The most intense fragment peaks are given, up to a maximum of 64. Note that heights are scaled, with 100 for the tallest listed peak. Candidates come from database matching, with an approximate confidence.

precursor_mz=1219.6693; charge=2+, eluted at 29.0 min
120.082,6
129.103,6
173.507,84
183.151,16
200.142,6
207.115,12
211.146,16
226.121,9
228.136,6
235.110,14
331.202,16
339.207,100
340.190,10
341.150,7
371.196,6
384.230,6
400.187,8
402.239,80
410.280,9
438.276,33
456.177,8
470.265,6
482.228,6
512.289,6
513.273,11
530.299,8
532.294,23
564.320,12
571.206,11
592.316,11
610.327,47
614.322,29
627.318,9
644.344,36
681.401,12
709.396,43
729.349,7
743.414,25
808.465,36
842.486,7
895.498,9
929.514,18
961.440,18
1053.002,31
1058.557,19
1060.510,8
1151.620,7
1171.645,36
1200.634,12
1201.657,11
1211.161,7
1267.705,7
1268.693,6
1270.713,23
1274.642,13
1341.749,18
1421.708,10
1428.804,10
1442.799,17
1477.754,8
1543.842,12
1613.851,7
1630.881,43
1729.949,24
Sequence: PLQVGDVVSTTAVIESVVNQPTGK [near certain, 99%]
Modifications: none | Formula: C106H180N28O37 | Calculated monoisotopic mass: 2437.3064 Da | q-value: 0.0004 | Observed mass: 2437.324 Da
What each peak is:
- 339.207: b3+
- 402.239: y4+
- 610.327: b6+
- 709.396: b7+
- 1630.881: y16+
- 644.344: y6+
- 808.465: b8+
- 1171.645: y11+
- 438.276: b4+
- 743.414: y7+
- 1729.949: y17+
- 1270.713: y12+
- 1058.557: y10+
- 929.514: y9+
- 1341.749: y13+
- 1442.799: y14+
- 183.151: a2+
- 211.146: b2+
- 1543.842: y15+
- 681.401: a7+
- 513.273: y5-NH3+
- 592.316: b6-H2O+
- 627.318: y6-NH3+
- 226.121: int QP
- 895.498: b9+
- 410.280: a4+
- 400.187: int QVGD
- 530.299: y5+
- 1211.161: precursor-NH3++
- 842.486: y8+
- 1613.851: y16-NH3+
- 1267.705: b13+
- 129.103: y1-H2O+
- 228.136: int QV
- 512.289: y5-H2O+
- 200.142: int QV-CO
- 371.196: int VGDV
- 384.230: y4-H2O+

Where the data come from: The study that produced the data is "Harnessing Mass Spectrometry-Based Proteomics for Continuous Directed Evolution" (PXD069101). Taxonomy: Saccharomyces cerevisiae. Sample conditions: method: nano C18 LC, Orbitrap Fusion DDA, label-free. Digestion was done with trypsin. Peptides were fragmented with HCD.